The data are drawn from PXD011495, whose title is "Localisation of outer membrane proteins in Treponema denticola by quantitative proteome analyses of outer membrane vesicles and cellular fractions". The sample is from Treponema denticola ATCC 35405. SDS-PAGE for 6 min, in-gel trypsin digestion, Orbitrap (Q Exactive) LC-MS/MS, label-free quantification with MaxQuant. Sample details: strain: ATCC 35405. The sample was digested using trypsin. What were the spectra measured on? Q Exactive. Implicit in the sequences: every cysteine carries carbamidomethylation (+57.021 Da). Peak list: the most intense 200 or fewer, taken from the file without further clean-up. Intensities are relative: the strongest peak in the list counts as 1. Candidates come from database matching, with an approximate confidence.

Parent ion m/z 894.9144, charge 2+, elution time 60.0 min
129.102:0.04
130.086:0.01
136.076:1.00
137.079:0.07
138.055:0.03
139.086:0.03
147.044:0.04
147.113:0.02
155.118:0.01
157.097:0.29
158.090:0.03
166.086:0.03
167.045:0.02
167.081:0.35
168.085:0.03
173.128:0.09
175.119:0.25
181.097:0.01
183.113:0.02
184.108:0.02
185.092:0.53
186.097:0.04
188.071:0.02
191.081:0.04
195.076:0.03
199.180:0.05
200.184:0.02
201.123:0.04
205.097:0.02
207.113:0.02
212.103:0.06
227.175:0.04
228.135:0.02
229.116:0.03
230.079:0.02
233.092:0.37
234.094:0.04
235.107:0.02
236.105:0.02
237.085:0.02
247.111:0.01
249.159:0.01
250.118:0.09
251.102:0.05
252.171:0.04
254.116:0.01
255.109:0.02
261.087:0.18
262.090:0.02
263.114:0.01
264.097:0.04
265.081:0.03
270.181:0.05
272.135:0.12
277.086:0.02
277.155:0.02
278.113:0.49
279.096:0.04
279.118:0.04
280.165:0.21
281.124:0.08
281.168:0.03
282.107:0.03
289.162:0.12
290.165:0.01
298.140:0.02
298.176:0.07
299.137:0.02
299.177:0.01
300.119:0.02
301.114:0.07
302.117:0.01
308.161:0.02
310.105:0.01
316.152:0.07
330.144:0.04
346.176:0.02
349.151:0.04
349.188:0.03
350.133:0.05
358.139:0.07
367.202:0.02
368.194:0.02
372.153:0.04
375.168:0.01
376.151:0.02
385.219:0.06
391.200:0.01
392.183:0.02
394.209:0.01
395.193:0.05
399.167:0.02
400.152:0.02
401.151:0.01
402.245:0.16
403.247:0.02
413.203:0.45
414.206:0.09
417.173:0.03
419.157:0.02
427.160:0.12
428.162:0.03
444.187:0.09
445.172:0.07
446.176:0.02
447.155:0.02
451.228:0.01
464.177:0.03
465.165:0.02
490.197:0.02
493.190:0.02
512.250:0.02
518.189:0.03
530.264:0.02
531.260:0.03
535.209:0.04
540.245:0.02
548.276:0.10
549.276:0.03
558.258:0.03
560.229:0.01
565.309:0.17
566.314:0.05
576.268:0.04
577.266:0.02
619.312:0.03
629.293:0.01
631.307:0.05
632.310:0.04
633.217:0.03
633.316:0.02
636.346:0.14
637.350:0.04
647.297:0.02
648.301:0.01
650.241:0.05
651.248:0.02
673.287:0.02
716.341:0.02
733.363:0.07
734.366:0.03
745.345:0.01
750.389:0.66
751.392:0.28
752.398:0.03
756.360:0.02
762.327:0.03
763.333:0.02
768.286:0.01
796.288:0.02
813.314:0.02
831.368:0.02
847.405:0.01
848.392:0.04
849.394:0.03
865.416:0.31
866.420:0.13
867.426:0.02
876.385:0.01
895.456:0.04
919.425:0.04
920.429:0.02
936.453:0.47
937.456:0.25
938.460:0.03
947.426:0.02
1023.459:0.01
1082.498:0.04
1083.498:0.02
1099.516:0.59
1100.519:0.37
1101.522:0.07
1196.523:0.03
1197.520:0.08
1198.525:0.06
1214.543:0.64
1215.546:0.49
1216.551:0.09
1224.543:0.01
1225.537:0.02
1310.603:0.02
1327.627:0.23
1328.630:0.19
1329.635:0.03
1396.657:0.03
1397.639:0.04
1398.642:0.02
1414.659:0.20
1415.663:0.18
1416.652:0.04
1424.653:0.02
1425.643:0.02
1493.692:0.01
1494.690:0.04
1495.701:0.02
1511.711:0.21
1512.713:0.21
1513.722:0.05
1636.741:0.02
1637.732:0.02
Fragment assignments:
imm Y 136.08
imm Y M+1 137.08
internal PS-CO 157.10
y_1-NH3 158.09
internal PS-H2O 167.08
internal PS-H2O M+1 168.09
internal SI-CO 173.13
y_1 175.12
internal SI-H2O 183.11
internal NP-CO 184.11
internal PS 185.09
internal PS M+1 186.10
internal SI 201.12
internal YA-CO 207.11
internal NP 212.10
internal LN 228.14
internal ID 229.12
internal DN 230.08
internal YA 235.11
internal YL-CO 249.16
a_2 250.12
internal DY-CO 251.10
b_2-NH3 261.09
b_2-NH3 M+1 262.09
y_2-NH3 272.14
internal YL 277.16
b_2 278.11
internal DY 279.10
b_2 M+1 279.12
internal PSI-H2O 280.17
internal NPS-H2O 281.12
internal PSI-H2O M+1 281.17
y_2 289.16
y_2 M+1 290.17
internal SID-H2O 298.14
internal PSI 298.18
internal NPS 299.14
internal PSI M+1 299.18
internal ADN 301.11
internal ADN M+1 302.12
internal SID 316.15
internal NAY 349.15
internal DYA 350.13
b_3-NH3 358.14
internal ADNA 372.15
b_3 375.17
y_3-NH3 385.22
internal YLN 391.20
internal IDY 392.18
y_3 402.25
y_3 M+1 403.25
internal PSID 413.20
internal PSID M+1 414.21
b_4-H2O 444.19
b_4-NH3 445.17
b_4-NH3 M+1 446.18
internal YADN 464.18
internal DYAD 465.17
b_5-NH3 558.26
y_4 565.31
y_4 M+1 566.31
internal PSIDY 576.27
internal PSIDY M+1 577.27
y_5 636.35
y_5 M+1 637.35
b_6-NH3 673.29
y_6-NH3 733.36
y_6-NH3 M+1 734.37
y_6 750.39
y_6 M+1 751.39
y_6 M+2 752.40
y_13^2 756.36
y_7-H2O 847.41
y_7-NH3 848.39
y_7-NH3 M+1 849.39
y_7 865.42
y_7 M+1 866.42
y_7 M+2 867.43
y_8-NH3 919.43
y_8-NH3 M+1 920.43
y_8 936.45
y_8 M+1 937.46
y_8 M+2 938.46
y_9-NH3 1082.50
y_9-NH3 M+1 1083.50
y_9 1099.52
y_9 M+1 1100.52
y_9 M+2 1101.52
y_10-H2O 1196.52
y_10-NH3 1197.52
y_10-NH3 M+1 1198.53
y_10 1214.54
y_10 M+1 1215.55
y_10 M+2 1216.55
y_11-NH3 1310.60
y_11 1327.63
y_11 M+1 1328.63
y_11 M+2 1329.64
y_12-H2O 1396.66
y_12-NH3 1397.64
y_12-NH3 M+1 1398.64
y_12 1414.66
y_12 M+1 1415.66
y_13-H2O 1493.69
y_13-NH3 1494.69
y_13-NH3 M+1 1495.70
y_13 1511.71
y_13 M+1 1512.71
y_13 M+2 1513.72
Top hit: YNPSIDYADNAYLNR, probability 0.99
Mods: none | Molecular formula: C79H113N21O27 | Calculated monoisotopic mass: 1787.8115 Da | Share of listed intensity explained: 83% | Bond coverage: 13 of 14 | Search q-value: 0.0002 | Source protein: Oligoendopeptidase F, putative (TDE_2738, Q73J38) | Residues: 468-482 | Taxon: Treponema denticola | Residues whose order the peaks leave open: Y1-N2